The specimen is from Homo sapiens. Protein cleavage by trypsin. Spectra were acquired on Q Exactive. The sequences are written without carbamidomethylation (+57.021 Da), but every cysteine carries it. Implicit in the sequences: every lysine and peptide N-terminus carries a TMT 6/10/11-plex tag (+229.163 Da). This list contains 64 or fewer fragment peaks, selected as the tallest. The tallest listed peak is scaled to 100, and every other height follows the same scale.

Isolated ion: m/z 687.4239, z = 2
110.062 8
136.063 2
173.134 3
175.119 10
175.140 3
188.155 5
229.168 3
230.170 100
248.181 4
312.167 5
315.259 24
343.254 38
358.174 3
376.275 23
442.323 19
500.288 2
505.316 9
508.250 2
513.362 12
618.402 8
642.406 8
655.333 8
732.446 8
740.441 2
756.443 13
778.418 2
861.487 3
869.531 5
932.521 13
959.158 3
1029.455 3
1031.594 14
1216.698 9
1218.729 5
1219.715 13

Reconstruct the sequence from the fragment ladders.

Precursor: m/z 687.4239; charge: 2+; neutral mass: 1372.833 Da.

The y series is read from the C-terminus and starts from water plus a proton (19.018):
y1 376.275: +357.257 = K(+229.16)
y2 505.316: +129.041 = E
y3 618.402: +113.086 = L/I
y4 732.446: +114.044 = N
y5 861.487: +129.041 = E
y6 932.521: +71.034 = A
y7 1031.594: +99.073 = V
Delta mass, final y ion to intact peptide (MH+): 342.25 = L/I with the terminal +229.16

Series: b; read from: N-terminus; start: a proton (1.007):
b1 343.254: +342.247 = L/I with the terminal +229.16
b2 442.323: +99.069 = V
b3 513.362: +71.039 = A
b4 642.406: +129.044 = E
b5 756.443: +114.037 = N
b6 869.531: +113.088 = L/I
Step from the last b ion to MH+ less water: 486.30 = a gap, perhaps E + K(+229.16)

The matching peptide is IVAENLEK; 1372.833 Da is its calculated mass. The mass differences alone cannot distinguish L from I.

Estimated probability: 0.99
Peak labels: 230.17 tag ion, 315.26 a1, 343.25 b1, 376.28 y1, 442.32 b2, 505.32 y2, 513.36 b3, 618.40 y3, 642.41 b4, 732.45 y4, 756.44 b5, 861.49 y5, 869.53 b6, 932.52 y6, 1031.59 y7